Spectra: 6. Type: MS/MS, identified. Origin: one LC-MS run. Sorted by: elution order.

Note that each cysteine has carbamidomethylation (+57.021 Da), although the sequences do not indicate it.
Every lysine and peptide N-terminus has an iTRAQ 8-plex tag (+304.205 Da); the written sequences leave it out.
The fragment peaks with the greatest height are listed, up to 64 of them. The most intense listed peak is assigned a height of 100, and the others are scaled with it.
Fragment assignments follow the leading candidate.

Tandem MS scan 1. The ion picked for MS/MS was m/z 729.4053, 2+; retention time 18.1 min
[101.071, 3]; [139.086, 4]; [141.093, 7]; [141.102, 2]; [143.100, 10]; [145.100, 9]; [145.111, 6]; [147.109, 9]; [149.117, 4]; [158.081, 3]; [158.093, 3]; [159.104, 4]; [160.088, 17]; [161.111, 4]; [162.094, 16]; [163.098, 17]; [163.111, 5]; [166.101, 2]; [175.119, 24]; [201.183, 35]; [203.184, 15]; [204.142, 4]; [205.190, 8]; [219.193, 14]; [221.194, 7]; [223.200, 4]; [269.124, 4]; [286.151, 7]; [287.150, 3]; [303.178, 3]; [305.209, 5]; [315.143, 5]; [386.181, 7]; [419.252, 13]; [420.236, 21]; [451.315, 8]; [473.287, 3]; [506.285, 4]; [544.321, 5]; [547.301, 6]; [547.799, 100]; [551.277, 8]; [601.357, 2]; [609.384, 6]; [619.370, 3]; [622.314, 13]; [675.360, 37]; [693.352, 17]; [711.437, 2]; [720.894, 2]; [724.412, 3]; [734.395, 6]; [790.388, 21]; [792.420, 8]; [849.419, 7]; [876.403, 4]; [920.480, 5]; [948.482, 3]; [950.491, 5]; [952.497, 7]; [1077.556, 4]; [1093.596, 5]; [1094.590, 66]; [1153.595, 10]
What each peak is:
451.315 → y(1) +K
609.384 → y(3) +SA
724.412 → y(4) +D
419.252 → b(1) +N
506.285 → b(2) +S
619.370 → b(3) +L
734.395 → b(4) +D
849.419 → b(5) +D
601.357 → b(3)-H2O
720.894 → precursor-NH3++
305.209 → intact tag
ID: NSLDDSAK - probable, 90%
Modified residues: only the fixed ones; Formula: C47[13C]14H104N16[15N]2O22; Explained intensity: 9%; Bond coverage: 6 of 7; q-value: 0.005; From protein: Signal peptidase complex subunit 2 (SPCS2, Q15005); Measured neutral mass: 1456.796 Da

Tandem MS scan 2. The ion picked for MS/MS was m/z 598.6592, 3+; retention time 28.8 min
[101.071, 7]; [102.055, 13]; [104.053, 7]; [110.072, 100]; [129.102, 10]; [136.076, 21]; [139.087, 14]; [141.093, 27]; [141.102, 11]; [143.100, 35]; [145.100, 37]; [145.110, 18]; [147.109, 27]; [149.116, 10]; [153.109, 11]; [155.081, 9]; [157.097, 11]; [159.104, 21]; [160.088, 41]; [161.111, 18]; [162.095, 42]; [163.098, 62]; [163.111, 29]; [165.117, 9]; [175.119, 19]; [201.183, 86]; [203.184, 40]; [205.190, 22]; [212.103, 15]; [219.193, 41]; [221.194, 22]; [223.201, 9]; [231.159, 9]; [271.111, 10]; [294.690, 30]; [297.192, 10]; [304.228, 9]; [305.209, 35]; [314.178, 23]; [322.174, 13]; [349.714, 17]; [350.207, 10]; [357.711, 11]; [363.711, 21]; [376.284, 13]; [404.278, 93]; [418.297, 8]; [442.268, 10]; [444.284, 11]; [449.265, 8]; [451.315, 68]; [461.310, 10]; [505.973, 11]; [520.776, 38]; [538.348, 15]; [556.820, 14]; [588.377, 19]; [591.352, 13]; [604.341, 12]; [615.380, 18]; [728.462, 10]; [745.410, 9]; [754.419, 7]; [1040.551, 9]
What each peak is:
451.315 → y(1) +K
538.348 → y(2) +S
754.419 → y(4) +SE
461.310 → b(1) +R
231.159 → b(1)++
520.776 → b(6)++
591.352 → b(2)-NH3
102.055 → Imm-E
136.076 → Imm-Y
305.209 → intact tag
ID: RFPGYDSESK - probable, 90%
Modified residues: only the fixed ones; Formula: C66[13C]14H124N20[15N]2O24; Explained intensity: 16%; Bond coverage: 4 of 9; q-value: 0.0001; From protein: Large ribosomal subunit protein uL18 (RPL5, P46777); Measured neutral mass: 1792.956 Da

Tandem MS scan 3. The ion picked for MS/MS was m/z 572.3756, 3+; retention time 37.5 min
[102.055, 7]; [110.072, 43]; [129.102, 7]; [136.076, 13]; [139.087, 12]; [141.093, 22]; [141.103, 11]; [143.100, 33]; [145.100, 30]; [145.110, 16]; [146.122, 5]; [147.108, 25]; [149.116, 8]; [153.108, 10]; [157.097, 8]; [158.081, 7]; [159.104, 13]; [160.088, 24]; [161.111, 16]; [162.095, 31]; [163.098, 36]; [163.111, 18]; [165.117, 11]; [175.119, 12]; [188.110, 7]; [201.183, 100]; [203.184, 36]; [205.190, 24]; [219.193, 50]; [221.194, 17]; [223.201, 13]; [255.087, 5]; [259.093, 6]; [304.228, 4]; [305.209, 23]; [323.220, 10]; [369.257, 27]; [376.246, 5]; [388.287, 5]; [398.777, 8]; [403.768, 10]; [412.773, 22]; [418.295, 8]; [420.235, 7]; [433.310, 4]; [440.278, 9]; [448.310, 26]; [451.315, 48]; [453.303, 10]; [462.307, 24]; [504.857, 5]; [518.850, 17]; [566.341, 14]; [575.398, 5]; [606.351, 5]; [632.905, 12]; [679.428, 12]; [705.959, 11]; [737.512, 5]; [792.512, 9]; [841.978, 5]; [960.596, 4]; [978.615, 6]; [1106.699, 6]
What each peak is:
451.315 → y(1) +K
566.341 → y(2) +D
679.428 → y(3) +L
792.512 → y(4) +L
978.615 → y(6) +SV
737.512 → b(1) +K
369.257 → b(1)++
412.773 → b(2)++ +S
462.307 → b(3)++ +V
518.850 → b(4)++ +L
575.398 → b(5)++ +L
632.905 → b(6)++ +D
960.596 → y(6)-H2O
403.768 → b(2)-H2O++
453.303 → b(3)-H2O++
305.209 → intact tag
ID: KSVLLDK - confident, 99%
Modified residues: only the fixed ones; Formula: C57[13C]21H139N18[15N]3O20; Explained intensity: 24%; Bond coverage: 6 of 6; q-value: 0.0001; From protein: Collagen alpha-3(VI) chain (COL6A3, P12111); Measured neutral mass: 1714.105 Da

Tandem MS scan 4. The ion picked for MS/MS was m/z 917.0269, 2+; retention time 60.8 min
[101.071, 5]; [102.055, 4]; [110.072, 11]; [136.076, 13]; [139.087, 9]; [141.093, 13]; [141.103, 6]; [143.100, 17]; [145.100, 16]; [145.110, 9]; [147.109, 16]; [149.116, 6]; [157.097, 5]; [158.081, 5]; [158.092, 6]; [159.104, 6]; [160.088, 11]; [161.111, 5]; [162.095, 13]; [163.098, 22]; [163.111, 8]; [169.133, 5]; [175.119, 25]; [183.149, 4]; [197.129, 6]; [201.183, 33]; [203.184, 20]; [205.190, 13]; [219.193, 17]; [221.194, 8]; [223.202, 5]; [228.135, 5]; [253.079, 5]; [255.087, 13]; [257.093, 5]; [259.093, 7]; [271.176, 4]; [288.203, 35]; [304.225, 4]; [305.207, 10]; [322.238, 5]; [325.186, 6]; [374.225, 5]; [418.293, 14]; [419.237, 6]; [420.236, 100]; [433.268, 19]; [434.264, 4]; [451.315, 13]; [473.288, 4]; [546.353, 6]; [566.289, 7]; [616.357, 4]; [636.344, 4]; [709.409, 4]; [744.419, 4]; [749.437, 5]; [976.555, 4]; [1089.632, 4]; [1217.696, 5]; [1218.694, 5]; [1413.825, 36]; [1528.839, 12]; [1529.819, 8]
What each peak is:
175.119 → y(1) +R
473.288 → y(4) +VQA
636.344 → y(5) +Y
749.437 → y(6) +L
976.555 → y(8) +NL
1089.632 → y(9) +L
1217.696 → y(10) +Q
1413.825 → y(12) +PV
420.236 → b(1) +D
616.357 → b(3) +PV
744.419 → b(4) +Q
158.092 → y(1)-NH3
325.186 → internal-PVQ
101.071 → Imm-Q
136.076 → Imm-Y
1218.694 → y(10) 13C
ID: DPVQLNLLYVQAR - confident, 99%
Modified residues: only the fixed ones; Formula: C76[13C]7H137N22[15N]O23; Explained intensity: 32%; Bond coverage: 8 of 12; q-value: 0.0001; Measured neutral mass: 1832.039 Da

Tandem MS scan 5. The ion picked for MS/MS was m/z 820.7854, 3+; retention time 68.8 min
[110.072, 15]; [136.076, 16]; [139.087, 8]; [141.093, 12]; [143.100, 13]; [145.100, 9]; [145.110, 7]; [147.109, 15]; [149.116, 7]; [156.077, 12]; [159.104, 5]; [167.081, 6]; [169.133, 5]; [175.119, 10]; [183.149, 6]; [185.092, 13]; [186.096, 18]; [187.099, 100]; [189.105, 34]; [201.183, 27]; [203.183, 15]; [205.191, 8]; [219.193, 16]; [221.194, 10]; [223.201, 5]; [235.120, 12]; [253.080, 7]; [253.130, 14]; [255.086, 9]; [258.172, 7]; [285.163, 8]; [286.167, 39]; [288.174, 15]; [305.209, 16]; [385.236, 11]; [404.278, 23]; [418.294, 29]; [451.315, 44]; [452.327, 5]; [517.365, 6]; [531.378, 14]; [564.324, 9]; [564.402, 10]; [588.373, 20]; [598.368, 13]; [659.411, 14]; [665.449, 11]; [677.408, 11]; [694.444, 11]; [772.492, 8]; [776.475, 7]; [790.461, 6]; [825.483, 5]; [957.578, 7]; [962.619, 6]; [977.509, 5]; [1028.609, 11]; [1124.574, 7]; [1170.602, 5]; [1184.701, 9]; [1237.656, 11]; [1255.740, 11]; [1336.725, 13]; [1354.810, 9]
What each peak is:
451.315 → y(1) +K
564.402 → y(2) +I
665.449 → y(3) +T
962.619 → y(6) +PSL
418.294 → b(1) +I
531.378 → b(2) +L
694.444 → b(3) +Y
825.483 → b(4) +M
1170.602 → b(7) +TDE
136.076 → Imm-Y
ID: ILYMTDEVNDPSLTIK - confident, 99%
Modified residues: only the fixed ones; Formula: C96[13C]14H182N24[15N]2O34S; Explained intensity: 17%; Bond coverage: 9 of 15; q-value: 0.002; From protein: Cytochrome c oxidase subunit 2 (MT-CO2, P00403); Measured neutral mass: 2459.334 Da
Probably co-isolated: VLFYTDLVNPR/2 at m/z 820.97, with y(1) 175.119, b(2) 517.365, y(5) 598.368, y(8) 977.509, y(9) 1124.574, y(10) 1237.656

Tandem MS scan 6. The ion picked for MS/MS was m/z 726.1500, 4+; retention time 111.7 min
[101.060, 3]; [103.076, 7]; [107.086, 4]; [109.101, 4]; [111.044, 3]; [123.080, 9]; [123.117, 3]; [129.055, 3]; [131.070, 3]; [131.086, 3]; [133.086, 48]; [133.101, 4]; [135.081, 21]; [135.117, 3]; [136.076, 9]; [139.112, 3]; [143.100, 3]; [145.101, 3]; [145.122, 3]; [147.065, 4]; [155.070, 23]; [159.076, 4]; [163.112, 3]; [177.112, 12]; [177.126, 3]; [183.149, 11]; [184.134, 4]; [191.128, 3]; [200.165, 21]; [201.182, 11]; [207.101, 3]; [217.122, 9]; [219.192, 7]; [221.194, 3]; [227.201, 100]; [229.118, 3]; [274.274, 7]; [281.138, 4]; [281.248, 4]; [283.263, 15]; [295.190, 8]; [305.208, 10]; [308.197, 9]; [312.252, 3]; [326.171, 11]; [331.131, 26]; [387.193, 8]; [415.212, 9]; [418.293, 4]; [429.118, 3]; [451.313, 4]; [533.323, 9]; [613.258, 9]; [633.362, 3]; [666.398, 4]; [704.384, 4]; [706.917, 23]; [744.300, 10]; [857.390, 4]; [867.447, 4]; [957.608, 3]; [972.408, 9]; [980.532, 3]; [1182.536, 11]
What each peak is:
613.258 → y(4)
744.300 → y(5) +M
857.390 → y(6) +L
972.408 → y(7) +D
1182.536 → y(9) +PL
418.293 → b(1) +L
533.323 → b(2) +D
704.384 → b(4) +GN
867.447 → b(5) +Y
980.532 → b(6) +L
706.917 → b(7)++ +K
136.076 → Imm-Y
ID: LDGNYLKPPIPLDLMMCFR - probable, 90%
Modified residues: only the fixed ones; Formula: C118[13C]14H213N31[15N]2O33S3; Explained intensity: 17%; Bond coverage: 11 of 18; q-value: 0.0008; From protein: Prolargin (PRELP, P51888); Measured neutral mass: 2900.571 Da

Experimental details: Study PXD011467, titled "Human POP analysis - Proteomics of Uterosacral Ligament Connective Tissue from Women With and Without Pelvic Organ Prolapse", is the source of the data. Taxonomy: Homo sapiens. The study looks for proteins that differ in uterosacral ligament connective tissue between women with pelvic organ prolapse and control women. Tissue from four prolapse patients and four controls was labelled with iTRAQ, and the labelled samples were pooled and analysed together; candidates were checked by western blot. Conditions of this sample: material: uterosacral ligament connective tissue. Enzymatic digestion was performed using trypsin. Instrument = Q Exactive.